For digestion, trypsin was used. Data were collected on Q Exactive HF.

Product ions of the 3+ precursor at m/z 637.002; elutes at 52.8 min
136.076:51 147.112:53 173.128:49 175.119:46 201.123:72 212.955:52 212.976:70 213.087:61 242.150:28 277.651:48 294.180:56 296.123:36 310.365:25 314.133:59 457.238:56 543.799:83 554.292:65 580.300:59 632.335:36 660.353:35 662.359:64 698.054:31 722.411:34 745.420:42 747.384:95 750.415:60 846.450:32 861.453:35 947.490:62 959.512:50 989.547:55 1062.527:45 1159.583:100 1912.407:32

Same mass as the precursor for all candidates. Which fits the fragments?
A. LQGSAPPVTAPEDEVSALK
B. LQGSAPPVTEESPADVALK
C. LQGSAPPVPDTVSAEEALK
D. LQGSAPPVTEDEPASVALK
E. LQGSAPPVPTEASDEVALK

Candidate C. Compare the matched b and y ions: 7 for A, 7 for B, 12 for C, 7 for D and 8 for E.

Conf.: confident, 99%
Fragment assignments:
147.112 → y(1)
242.150 → b(2)
294.180 → internal PPV
296.123 → internal PDT-H2O
314.133 → internal PDT
457.238 → b(5)
554.292 → b(6)
580.300 → y(11)++
660.353 → y(6)
747.384 → y(7)
750.415 → b(8)
846.450 → y(8)
947.490 → y(9)
1062.527 → y(10)
1159.583 → y(11)